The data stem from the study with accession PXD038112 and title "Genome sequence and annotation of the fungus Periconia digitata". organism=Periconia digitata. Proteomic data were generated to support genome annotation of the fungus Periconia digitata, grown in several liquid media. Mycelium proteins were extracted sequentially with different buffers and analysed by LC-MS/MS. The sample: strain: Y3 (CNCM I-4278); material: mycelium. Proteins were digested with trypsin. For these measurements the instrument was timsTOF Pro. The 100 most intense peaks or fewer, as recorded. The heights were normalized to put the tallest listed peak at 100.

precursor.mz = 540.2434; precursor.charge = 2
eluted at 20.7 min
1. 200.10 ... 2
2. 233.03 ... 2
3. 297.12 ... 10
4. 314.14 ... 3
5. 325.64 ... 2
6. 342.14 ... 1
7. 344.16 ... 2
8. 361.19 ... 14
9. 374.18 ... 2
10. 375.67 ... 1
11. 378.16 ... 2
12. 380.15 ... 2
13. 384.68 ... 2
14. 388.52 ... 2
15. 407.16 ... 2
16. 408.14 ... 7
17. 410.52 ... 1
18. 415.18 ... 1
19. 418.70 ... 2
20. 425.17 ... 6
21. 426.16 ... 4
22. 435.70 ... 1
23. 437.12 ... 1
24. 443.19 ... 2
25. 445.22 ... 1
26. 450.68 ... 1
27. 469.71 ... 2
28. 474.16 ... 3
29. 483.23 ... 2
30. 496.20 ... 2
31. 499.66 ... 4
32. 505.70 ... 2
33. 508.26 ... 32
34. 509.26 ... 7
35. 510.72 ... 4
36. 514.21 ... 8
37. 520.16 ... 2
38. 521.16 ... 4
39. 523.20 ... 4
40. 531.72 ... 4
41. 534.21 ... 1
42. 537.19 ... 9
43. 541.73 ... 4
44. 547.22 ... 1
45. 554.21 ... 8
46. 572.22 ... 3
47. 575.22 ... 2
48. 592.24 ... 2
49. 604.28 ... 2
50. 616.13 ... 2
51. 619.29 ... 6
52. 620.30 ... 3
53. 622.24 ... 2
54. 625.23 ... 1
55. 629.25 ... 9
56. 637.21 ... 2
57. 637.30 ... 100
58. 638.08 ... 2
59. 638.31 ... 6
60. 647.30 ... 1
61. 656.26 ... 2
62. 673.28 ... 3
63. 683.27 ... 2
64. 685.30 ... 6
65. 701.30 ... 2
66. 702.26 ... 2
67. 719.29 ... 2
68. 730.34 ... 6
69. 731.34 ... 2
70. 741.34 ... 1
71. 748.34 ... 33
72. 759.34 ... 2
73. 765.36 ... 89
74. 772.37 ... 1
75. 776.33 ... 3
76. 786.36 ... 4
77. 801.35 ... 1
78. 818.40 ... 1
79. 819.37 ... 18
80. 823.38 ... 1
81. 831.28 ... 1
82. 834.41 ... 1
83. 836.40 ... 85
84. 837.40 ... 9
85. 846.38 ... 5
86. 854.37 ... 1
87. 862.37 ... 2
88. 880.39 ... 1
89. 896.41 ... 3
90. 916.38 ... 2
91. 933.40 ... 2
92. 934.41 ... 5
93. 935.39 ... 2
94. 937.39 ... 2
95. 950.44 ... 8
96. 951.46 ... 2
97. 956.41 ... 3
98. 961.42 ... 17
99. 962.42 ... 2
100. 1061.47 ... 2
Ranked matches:
#1 ENAQEFWR (prob. 99%)
PTMs: none; Precursor mass error: -10.1 ppm; Bonds covered: 6 of 7; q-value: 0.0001; Protein match: Uncharacterized protein (PDIGIT_LOCUS15482, A0A9W4XZE0); Measured neutral mass: 1078.472 Da
Annotated peaks: 200.10 int AQ, 297.12 b3-H2O, 344.16 y2-NH3, 361.19 y2, 374.18 y5-H2O^2+, 418.70 y6^2+, 425.17 b4-H2O, 426.16 b4-NH3, 443.19 b4, 508.26 y3, 531.72 precursor-NH3^2+, 554.21 b5-H2O, 572.22 b5, 619.29 y4-H2O, 620.30 y4-H2O iso1, 637.30 y4, 638.31 y4 iso1, 702.26 b6-NH3, 719.29 b6, 748.34 y5-NH3, 765.36 y5, 818.40 y6-H2O, 819.37 y6-NH3, 836.40 y6, 837.40 y6 iso1, 933.40 y7-NH3, 950.44 y7